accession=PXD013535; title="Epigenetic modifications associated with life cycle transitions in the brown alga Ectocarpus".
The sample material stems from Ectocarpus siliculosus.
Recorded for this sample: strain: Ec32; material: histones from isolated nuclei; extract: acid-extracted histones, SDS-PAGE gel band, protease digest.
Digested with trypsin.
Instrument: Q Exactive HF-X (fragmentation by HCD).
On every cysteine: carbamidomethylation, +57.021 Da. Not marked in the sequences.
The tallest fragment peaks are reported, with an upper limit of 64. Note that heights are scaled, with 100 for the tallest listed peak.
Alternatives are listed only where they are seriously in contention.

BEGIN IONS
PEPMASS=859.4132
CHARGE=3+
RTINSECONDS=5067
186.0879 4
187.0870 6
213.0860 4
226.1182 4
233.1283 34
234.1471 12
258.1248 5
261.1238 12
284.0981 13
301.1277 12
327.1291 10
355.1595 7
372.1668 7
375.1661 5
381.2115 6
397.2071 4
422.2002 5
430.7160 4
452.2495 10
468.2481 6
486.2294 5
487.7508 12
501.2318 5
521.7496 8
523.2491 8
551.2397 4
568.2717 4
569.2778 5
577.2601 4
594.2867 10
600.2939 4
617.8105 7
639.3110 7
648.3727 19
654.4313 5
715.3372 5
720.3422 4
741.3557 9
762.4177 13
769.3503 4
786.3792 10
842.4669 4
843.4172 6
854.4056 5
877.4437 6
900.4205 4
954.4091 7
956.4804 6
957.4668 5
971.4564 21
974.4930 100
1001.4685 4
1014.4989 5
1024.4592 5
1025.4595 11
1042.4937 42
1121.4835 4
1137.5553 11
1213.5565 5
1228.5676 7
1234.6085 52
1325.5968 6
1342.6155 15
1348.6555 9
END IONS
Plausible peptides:
#1 APGELGNFGQAWNPYPDNPVAFSK	98%
Modifications: none
Calculated mass: 2575.2132 Da
Error: +1.8 ppm
Matched intensity: 82%
Protein match: Light harvesting complex protein (LHCP29, D7FPU8)
Protein positions: 144-167
Species: Ectocarpus siliculosus
Precursor neutral mass: 2575.218 Da
Residues whose order the peaks leave open: A1-G3, G6-N7, G9-Q10, P19-V20, S23-K24
Fragment annotation: 186.0879 -> int. GQ, 213.0860 -> int. PD, 226.1182 -> b3+, 233.1283 -> int. PY-CO, 234.1471 -> y2+, 258.1248 -> int. AW, 261.1238 -> int. PY, 301.1277 -> int. WN, 327.1291 -> int. PDN, 355.1595 -> b4+, 372.1668 -> int. AWN, 375.1661 -> int. NPY, 381.2115 -> y3+, 397.2071 -> int. PGEL, 430.7160 -> y8-NH3++, 452.2495 -> y4+, 468.2481 -> b5+, 487.7508 -> y9++, 523.2491 -> int. PDNPV, 568.2717 -> int. PGELGN, 569.2778 -> y10++, 594.2867 -> int. PDNPVA, 617.8105 -> y11++, 639.3110 -> b7+, 648.3727 -> y6+, 762.4177 -> y7+, 769.3503 -> b8-NH3+, 786.3792 -> b8+, 877.4437 -> y8+, 956.4804 -> y9-H2O+, 957.4668 -> y9-NH3+, 971.4564 -> b10+, 974.4930 -> y9+, 1014.4989 -> a11+, 1025.4595 -> b11-NH3+, 1042.4937 -> b11+, 1137.5553 -> y10+, 1228.5676 -> b12+, 1234.6085 -> y11+, 1325.5968 -> b13-NH3+, 1342.6155 -> b13+, 1348.6555 -> y12+